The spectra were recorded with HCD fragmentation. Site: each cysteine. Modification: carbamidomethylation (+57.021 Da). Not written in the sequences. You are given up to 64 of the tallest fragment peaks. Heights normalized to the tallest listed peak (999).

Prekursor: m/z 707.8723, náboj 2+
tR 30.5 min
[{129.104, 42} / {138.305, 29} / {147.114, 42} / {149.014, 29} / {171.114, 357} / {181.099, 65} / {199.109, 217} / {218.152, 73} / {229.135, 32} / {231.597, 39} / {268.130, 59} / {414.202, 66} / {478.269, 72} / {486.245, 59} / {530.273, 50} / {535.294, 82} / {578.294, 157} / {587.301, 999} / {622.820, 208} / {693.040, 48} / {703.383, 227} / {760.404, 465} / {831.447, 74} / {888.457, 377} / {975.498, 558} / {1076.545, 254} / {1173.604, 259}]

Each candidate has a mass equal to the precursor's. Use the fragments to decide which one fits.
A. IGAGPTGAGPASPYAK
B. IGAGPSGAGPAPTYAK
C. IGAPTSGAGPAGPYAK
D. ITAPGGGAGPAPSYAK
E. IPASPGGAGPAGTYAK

IGAPTSGAGPAGPYAK, labeled C. How many b and y ions does each candidate match? 7 for A, 6 for B, 14 for C, 3 for D and 2 for E.

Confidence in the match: 99%
Fragment ions:
ion	m/z
y1	147.114
y2	218.152
y4	478.269
y5	535.294
y7	703.383
y8	760.404
y9	831.447
y10	888.457
y11	975.498
y12	1076.545
y13	1173.604
y13^2	587.301
y14^2	622.820
b2	171.114
y1-18	129.104
y13-18^2	578.294
internal-PT-18	181.099
internal-PT	199.109
internal-PTSGA	414.202